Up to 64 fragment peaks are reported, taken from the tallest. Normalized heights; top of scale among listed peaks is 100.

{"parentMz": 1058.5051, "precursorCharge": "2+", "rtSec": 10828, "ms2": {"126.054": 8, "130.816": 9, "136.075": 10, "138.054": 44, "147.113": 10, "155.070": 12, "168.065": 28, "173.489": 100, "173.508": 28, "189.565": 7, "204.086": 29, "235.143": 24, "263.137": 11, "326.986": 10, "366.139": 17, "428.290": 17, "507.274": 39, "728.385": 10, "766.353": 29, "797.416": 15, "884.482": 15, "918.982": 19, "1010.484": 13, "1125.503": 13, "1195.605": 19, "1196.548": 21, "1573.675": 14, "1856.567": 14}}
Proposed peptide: AGTLSITEFADMLSGN[Deamidated]AGGFR, 0.90
Modifications: deamidation on N16
Chemical formula: C91H142N24O32S
Explained intensity: 22%
Bonds covered: 6 of 20
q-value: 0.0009
Protein match: Plectin (Plec, Q9QXS1)
Position in protein: 4368-4388
Neutral mass: 2114.996 Da
Peak annotations:
  507.274 y5
  766.353 y8 +SGN[Deamidated]
  1010.484 y10 +ML
  1125.503 y11 +D
  1196.548 y12 +A
  1573.675 y15 +TEF

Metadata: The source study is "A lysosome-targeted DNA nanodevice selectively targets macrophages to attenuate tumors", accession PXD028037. Sampled organism(s): Mus musculus. Digestion was done with trypsin. Data were collected with HCD fragmentation on Orbitrap Fusion Lumos.